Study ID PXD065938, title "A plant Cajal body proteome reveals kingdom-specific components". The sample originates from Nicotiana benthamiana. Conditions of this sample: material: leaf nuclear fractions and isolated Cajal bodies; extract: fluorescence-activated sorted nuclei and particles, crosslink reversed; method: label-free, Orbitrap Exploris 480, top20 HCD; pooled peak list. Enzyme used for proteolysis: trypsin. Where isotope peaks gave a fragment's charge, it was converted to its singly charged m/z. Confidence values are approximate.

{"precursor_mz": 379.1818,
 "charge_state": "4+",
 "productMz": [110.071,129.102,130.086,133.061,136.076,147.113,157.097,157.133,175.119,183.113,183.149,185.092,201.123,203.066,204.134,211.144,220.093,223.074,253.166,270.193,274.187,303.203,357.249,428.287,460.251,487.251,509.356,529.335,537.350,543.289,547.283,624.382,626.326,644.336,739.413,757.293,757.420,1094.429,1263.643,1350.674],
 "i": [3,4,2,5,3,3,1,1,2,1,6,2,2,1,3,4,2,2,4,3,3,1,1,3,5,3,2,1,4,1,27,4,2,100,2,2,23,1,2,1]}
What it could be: {"M(+31.99)SGGDHIHSGTVVGK": 0.35}
Neutral mass: 1512.698 Da
Ion assignments:
147.113  y1
204.134  y2
303.203  y3
1263.643  y13
1350.674  y14
129.102  y1-H2O
130.086  y1-NH3
1094.429  b11-H2O
223.074  a2
110.071  Imm-H